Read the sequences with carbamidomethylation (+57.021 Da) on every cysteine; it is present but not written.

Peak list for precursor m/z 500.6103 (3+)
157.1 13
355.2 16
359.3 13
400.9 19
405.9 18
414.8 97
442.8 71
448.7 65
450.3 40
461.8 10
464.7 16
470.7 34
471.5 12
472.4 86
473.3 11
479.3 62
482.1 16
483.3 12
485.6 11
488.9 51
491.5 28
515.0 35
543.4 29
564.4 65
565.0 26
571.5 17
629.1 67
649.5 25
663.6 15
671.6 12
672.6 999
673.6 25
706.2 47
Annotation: y6 672.6, y8++ +ER 479.3, b5 543.4, b7++ or y7++ 414.8, y6 isotope 673.6
Shortlist: {"LEDANERIAELVK": "about even"}
Observed mass: 1498.809 Da

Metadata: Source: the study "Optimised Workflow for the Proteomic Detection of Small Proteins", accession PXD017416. Sample source (organism): Bacillus subtilis subsp. subtilis str. 168. Experimental condition: strain: 168 trp+; material: cells (intracellular proteins); extract: Lys-C digest; method: LTQ Orbitrap Elite, CID. The spectra were recorded with CID fragmentation. Low-resolution MS/MS; allow 0.5 m/z on fragment masses.